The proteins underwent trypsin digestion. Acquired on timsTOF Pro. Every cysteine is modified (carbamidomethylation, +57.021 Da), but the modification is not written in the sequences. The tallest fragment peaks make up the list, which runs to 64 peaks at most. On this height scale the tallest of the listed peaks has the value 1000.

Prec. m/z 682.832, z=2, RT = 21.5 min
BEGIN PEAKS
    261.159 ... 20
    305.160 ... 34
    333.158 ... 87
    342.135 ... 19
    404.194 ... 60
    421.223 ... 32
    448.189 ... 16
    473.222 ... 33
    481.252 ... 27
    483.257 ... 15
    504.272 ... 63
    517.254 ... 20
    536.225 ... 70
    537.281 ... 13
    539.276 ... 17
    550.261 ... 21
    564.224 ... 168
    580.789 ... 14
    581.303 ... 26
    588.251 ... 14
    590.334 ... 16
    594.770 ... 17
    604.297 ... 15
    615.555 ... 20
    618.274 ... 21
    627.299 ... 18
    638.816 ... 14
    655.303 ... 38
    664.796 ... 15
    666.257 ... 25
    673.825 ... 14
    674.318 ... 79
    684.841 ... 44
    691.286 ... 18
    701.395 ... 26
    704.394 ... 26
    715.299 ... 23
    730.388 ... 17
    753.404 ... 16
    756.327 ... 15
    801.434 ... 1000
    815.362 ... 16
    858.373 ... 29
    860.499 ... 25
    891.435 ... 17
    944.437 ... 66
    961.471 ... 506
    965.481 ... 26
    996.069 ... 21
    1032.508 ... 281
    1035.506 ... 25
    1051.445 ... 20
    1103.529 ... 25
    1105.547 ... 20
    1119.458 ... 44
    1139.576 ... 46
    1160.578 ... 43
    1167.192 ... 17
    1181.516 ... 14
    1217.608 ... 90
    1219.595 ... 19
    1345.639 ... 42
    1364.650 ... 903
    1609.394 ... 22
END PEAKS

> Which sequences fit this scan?
1. FGGAACPSLEEVK 99%

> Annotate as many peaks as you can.
504.272 y4 | 704.394 y6 +SL | 801.434 y7 +P | 961.471 y8 +C | 1032.508 y9 +A | 1103.529 y10 +A | 1160.578 y11 +G | 580.789 y11²⁺ | 1217.608 y12 +G | 333.158 b4 | 404.194 b5 +A | 564.224 b6 +C | 1119.458 b11 | 944.437 y8-NH3 | 305.160 a4 | 673.825 precursor-H2O²⁺ | 674.318 precursor-NH3²⁺ | 1364.650 precursor

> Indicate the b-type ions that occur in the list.
b4, b5, b6 and b11.

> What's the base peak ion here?
m/z 801.434 is labelled y7, which refers to the last 7 residues (PSLEEVK), charge 1+.